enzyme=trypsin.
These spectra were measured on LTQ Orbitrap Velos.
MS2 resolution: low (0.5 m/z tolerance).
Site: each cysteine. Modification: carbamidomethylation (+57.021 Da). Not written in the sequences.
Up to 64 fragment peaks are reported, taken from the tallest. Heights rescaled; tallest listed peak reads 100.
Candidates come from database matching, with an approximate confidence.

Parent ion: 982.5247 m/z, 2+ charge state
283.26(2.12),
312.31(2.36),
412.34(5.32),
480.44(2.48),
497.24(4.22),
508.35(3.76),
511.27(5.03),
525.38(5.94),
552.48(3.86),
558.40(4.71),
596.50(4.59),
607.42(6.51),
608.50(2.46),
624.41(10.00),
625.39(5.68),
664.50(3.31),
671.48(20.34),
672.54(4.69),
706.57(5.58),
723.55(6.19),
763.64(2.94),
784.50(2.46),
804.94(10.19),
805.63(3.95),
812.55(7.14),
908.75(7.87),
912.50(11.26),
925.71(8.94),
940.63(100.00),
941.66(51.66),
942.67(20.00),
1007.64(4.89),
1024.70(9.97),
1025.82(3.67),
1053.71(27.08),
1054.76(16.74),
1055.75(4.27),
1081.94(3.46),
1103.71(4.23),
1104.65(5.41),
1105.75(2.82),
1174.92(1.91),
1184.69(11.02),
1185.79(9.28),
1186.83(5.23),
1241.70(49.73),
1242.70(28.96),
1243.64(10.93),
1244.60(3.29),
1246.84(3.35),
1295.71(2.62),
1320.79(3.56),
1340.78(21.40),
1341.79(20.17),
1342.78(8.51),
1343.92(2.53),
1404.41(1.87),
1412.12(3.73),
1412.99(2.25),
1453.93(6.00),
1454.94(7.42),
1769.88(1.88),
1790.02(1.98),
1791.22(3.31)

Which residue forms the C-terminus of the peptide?
Residue: arginine (R).

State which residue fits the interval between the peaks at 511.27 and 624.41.
Between the peaks lies a gap of 113.14, matching leucine or isoleucine (L/I), for which the residue mass is 113.08.

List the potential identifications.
{"VPANEIVGMLPGDLFVHR": "confident, 99%"}

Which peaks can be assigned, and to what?
312.31 y2, 511.27 b5, 558.40 y4, 596.50 a6, 607.42 b6-17, 608.50 b6-17 isotope, 624.41 b6, 671.48 y5, 672.54 y5 isotope, 706.57 b7-17, 723.55 b7, 763.64 b8-17, 940.63 y8, 941.66 y8 isotope, 1007.64 b10-17, 1024.70 b10, 1025.82 b10 isotope, 1053.71 y9, 1054.76 y9 isotope, 1103.71 b11-18, 1104.65 b11-17, 1105.75 b11-17 isotope, 1184.69 y10, 1185.79 y10 isotope, 1241.70 y11, 1242.70 y11 isotope, 1340.78 y12, 1341.79 y12 isotope, 1453.93 y13, 1790.02 b17